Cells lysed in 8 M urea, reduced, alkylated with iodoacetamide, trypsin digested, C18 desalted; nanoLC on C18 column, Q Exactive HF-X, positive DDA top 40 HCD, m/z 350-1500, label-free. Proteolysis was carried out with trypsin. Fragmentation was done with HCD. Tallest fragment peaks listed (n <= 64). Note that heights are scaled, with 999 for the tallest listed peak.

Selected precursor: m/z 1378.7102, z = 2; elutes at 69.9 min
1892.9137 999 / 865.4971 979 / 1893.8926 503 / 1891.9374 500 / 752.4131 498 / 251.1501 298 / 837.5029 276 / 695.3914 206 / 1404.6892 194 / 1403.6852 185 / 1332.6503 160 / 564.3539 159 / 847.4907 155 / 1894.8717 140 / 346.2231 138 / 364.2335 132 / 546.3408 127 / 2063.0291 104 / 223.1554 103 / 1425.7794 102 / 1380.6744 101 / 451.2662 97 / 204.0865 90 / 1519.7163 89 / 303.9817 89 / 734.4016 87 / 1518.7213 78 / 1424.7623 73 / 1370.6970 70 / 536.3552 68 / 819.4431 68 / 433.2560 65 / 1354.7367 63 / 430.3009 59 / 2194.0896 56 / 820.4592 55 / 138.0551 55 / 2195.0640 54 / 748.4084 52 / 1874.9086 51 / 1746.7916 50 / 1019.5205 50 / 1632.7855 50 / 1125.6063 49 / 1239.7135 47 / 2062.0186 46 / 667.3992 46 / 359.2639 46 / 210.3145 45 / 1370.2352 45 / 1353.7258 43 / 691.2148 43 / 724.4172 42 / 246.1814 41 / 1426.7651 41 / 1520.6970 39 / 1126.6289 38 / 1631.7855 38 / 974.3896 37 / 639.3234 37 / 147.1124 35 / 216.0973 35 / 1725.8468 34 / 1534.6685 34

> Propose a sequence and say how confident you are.
HLLSLMGIPYLDAPSEAEASC[+57.0215]AALVK
Confidence in the match: near certain

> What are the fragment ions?
147.1124 -> y1; 223.1554 -> a2; 246.1814 -> y2; 251.1501 -> b2; 346.2231 -> b3-H2O; 359.2639 -> y3; 364.2335 -> b3; 430.3009 -> y4; 433.2560 -> b4-H2O; 451.2662 -> b4; 536.3552 -> a5; 546.3408 -> b5-H2O; 564.3539 -> b5; 667.3992 -> a6; 695.3914 -> b6; 724.4172 -> a7; 734.4016 -> b7-H2O; 748.4084 -> y7; 752.4131 -> b7; 819.4431 -> y8; 837.5029 -> a8; 847.4907 -> b8-H2O; 865.4971 -> b8; 1019.5205 -> y10; 1125.6063 -> b10; 1332.6503 -> y13; 1353.7258 -> b12; 1354.7367 -> b12 13C; 1403.6852 -> y14; 1404.6892 -> y14 13C; 1424.7623 -> b13; 1518.7213 -> y15; 1519.7163 -> y15 13C; 1631.7855 -> y16; 1632.7855 -> y16 13C; 1874.9086 -> y18-NH3; 2062.0186 -> y20; 2063.0291 -> y20 13C

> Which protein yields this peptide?
Flap endonuclease 1 (FEN1, P39748), residues 143 to 168.

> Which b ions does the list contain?
b2, b3, b4, b5, b6, b7, b8, b10, b12 and b13.

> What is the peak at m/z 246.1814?
The ion observed at m/z 246.1814 is y2. It represents the last 2 residues (VK), charge 1+.

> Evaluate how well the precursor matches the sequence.
The deviation from the calculated m/z of 1378.7035 is +4.8 ppm.